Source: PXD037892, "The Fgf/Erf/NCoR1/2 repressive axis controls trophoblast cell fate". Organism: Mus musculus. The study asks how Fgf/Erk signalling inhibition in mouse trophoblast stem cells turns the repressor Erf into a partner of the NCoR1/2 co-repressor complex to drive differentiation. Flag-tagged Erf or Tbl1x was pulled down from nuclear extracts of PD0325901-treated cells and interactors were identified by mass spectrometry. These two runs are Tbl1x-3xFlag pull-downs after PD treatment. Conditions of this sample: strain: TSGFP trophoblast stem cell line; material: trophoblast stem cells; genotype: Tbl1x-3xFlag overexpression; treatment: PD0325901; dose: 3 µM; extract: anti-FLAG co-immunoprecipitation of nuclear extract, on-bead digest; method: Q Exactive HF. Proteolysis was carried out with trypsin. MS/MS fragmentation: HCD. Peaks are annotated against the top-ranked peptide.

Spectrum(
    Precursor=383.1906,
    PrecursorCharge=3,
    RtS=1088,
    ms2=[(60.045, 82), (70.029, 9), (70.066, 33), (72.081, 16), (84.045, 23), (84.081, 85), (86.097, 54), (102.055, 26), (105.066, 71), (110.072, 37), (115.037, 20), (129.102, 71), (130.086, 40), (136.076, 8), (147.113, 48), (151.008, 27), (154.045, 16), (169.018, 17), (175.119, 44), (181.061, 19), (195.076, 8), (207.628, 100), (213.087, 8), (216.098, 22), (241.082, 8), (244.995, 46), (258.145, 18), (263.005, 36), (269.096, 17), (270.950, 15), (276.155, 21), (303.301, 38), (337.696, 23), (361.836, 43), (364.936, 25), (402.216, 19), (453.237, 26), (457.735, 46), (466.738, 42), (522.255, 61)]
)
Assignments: 60.045 [a(1)], 84.045 [E-H2O immonium], 84.081 [K-NH3 immonium], 86.097 [L/I immonium], 102.055 [E immonium], 129.102 [y(1)-H2O], 130.086 [y(1)-NH3], 147.113 [y(1)], 216.098 [b(2)], 258.145 [y(2)-H2O], 276.155 [y(2)], 337.696 [y(5) 2+], 402.216 [y(6) 2+], 457.735 [y(7)-H2O 2+], 466.738 [y(7) 2+], 522.255 [y(8)-NH3 2+]
Best candidate: SQEELREEK
Certainty: almost certain, 99%
Also possible: none
Mods: none; Elemental formula: C46H78N14O20; Monoisotopic mass: 1146.5517 Da; Mass error: -1.5 ppm; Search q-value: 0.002; Protein's organism: Mus musculus